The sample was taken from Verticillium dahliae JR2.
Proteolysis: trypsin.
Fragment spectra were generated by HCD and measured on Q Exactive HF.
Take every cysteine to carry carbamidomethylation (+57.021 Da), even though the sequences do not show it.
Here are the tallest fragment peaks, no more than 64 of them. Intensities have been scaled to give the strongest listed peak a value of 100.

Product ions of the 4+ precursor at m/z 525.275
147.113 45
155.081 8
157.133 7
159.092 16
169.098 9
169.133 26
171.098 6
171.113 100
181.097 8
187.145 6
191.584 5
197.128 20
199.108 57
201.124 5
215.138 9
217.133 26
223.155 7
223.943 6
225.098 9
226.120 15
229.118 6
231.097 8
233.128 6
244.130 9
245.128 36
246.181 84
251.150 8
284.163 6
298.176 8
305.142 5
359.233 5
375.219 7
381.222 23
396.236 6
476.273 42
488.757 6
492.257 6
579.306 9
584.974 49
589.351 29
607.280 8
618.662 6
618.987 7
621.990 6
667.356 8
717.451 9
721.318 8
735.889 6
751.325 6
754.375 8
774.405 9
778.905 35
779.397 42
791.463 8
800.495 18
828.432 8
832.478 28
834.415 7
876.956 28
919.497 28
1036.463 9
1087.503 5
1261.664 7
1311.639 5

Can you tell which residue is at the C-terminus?
The residue is lysine (K).

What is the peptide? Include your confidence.
FPTPVSHADNLSDKITEVK (almost certain, 99%)

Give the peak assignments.
* 147.113 = y1
* 169.133 = int(PV-CO)
* 171.113 = int(PT-CO)
* 181.097 = int(PT-H2O)
* 187.145 = int(IT-CO)
* 197.128 = int(PV)
* 199.108 = int(PT)
* 201.124 = int(LS)
* 215.138 = int(IT)
* 217.133 = a2
* 225.098 = int(SH)
* 229.118 = int(EV)
* 231.097 = int(TE)
* 244.130 = int(DK)
* 245.128 = b2
* 246.181 = y2
* 284.163 = int(PVS)
* 298.176 = int(TPV)
* 359.233 = y6++
* 375.219 = y3
* 476.273 = y4
* 492.257 = int(PVSHA)
* 584.974 = y16+++
* 589.351 = y5
* 607.280 = int(PVSHAD)
* 618.662 = y17+++
* 717.451 = y6
* 778.905 = y14++
* 828.432 = y15++
* 832.478 = y7
* 876.956 = y16++
* 919.497 = y8
* 1261.664 = y11

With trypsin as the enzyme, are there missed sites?
1, on the C-terminal side of K14.

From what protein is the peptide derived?
Ribosomal protein (BJF96_g1783, A0A2J8DSQ3), residues 134 to 152.

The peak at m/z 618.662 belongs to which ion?
The peak at m/z 618.662 is the ion y17+++, which here means the last 17 residues (TPVSHADNLSDKITEVK), charge 3+.

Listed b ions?
b2.